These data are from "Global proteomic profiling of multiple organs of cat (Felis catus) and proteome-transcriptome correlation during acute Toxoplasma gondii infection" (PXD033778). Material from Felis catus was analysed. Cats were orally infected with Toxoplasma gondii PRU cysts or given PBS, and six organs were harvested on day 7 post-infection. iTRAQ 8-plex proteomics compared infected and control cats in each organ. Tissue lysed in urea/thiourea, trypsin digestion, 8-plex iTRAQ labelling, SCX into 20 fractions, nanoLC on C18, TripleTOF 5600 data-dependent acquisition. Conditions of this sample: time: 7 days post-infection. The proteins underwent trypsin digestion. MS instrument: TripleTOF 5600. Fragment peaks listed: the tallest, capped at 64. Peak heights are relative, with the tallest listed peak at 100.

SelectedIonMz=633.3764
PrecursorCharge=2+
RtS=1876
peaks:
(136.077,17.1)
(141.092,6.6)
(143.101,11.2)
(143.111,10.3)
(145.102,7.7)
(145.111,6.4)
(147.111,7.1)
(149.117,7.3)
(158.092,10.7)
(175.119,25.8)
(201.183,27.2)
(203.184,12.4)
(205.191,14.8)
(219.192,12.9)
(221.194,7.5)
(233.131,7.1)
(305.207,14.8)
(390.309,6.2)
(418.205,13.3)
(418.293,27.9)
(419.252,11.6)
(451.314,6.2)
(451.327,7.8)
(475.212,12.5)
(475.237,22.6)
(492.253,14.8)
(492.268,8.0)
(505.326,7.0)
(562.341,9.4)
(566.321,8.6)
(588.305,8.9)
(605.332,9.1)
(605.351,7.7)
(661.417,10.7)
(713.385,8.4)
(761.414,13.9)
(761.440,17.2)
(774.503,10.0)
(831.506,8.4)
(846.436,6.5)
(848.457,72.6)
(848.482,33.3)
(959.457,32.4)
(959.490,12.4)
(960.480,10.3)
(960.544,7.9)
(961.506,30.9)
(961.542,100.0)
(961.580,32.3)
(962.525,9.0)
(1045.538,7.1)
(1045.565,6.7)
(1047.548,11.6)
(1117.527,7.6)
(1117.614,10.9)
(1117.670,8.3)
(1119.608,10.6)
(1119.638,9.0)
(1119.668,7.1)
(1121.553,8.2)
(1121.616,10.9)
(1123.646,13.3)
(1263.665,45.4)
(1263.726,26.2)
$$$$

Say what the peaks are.
Imm-Y 136.08
y(1)-NH3 158.09
y(1) 175.12
a(1) 390.31
y(3)-NH3 418.21
b(1) 418.29
y(4)-NH3 475.24
y(4) 492.25
b(2) 505.33
b(3) 562.34
y(5)-NH3 588.31
y(5) 605.33
b(4) 661.42
y(7) 761.44
b(5) 774.50
b(6) 831.51
y(8) 848.46

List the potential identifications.
(itraq8)-ISGVIGPYR
Match confidence: 0.99